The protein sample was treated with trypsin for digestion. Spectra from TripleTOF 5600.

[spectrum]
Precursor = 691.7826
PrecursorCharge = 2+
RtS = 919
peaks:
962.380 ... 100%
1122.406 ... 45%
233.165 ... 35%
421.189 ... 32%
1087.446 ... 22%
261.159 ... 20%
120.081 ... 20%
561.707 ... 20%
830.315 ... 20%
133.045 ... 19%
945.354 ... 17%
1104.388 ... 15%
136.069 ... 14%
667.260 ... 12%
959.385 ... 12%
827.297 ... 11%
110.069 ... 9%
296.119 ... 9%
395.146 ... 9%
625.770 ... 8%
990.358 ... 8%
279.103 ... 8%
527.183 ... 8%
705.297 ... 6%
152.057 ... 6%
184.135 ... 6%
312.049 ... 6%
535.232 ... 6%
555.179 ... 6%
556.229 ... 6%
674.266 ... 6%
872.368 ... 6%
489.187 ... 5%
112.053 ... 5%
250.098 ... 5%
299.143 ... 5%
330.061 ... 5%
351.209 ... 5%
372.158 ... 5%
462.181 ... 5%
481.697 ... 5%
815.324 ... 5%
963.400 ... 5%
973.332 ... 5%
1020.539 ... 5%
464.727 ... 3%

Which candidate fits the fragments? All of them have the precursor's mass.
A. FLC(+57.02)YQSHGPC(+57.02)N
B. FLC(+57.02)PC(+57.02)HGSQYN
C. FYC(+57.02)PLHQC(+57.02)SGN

Option B, FLC(+57.02)PC(+57.02)HGSQYN. The b and y ion matches total 7 for A, 13 for B and 1 for C.

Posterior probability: 99%
Fragment assignments:
| m/z | ion |
|---|---|
| 110.069 | imm(H) |
| 120.081 | imm(F) |
| 233.165 | a_2 |
| 261.159 | b_2 |
| 279.103 | y_2-NH3 |
| 296.119 | y_2 |
| 421.189 | b_3 |
| 481.697 | y_8++ |
| 555.179 | int. C(+57.02)PC(+57.02)H |
| 561.707 | y_9++ |
| 625.770 | b_10++ |
| 667.260 | int. PC(+57.02)HGSQ |
| 705.297 | y_6 |
| 815.324 | b_6 |
| 872.368 | b_7 |
| 945.354 | y_8-NH3 |
| 959.385 | b_8 |
| 962.380 | y_8 |
| 1087.446 | b_9 |
| 1104.388 | y_9-H2O |
| 1122.406 | y_9 |